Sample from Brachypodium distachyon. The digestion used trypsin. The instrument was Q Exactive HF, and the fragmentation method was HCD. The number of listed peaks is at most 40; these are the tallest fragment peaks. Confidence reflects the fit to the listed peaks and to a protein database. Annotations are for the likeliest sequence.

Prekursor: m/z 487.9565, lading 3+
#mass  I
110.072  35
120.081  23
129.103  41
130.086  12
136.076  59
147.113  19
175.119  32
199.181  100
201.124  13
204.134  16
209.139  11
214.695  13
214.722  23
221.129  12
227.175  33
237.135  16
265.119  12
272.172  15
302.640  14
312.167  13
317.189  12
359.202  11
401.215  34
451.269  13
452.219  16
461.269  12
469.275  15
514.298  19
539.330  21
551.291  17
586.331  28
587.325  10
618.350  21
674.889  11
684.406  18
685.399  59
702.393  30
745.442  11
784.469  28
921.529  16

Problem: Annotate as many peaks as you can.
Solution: y1 175.12; y6 586.33; y7 685.40; y8 784.47; y9 921.53; y9++ 461.27; y13++ 618.35; y14++ 674.89; b2 227.18; y3-NH3 312.17; a2 199.18; internal-VH-CO 209.14; internal-VH 237.14; imm. H 110.07

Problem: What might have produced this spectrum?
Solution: ILASGVHVVVGTPGR
How sure: very high, 99%

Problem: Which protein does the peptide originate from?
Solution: RNA helicase (LOC100843793, I1HX56), residues 155 to 169 (not unique: other genes encoding it, 1).

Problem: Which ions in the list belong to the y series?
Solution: y1, y6, y7, y8, y9, y13 and y14.

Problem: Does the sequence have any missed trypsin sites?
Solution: Count: 0.

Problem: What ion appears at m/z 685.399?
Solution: The identity of the m/z 685.399 peak is y7: the last 7 residues (VVGTPGR), charge 1+.